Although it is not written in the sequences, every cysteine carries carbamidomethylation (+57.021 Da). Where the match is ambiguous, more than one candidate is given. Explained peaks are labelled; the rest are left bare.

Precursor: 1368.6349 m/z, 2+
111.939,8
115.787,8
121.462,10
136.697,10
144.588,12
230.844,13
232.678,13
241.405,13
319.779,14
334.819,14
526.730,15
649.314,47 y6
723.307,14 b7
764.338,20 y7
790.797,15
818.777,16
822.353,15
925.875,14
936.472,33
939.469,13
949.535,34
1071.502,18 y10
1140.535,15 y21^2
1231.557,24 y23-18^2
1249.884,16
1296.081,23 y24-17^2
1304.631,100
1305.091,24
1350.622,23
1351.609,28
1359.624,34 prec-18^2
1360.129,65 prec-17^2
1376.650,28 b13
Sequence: GAQEAHEAIRPTDMSAHGIDGTSQEK
ID confidence: 90%
PTMs: none
Error: -0.6 ppm
Cleavages seen: 6 of 25
Protein match: DNA topoisomerase 1 (topA, A0A2D3L6X6)
Residues: 346-371
Neutral mass: 2735.255 Da

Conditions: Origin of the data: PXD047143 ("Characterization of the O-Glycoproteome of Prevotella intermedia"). The sample originates from Prevotella intermedia ATCC 25611 = DSM 20706. Sample details: strain: ATCC 25611. The proteins were cleaved with trypsin. The spectra were recorded on Orbitrap Fusion Lumos.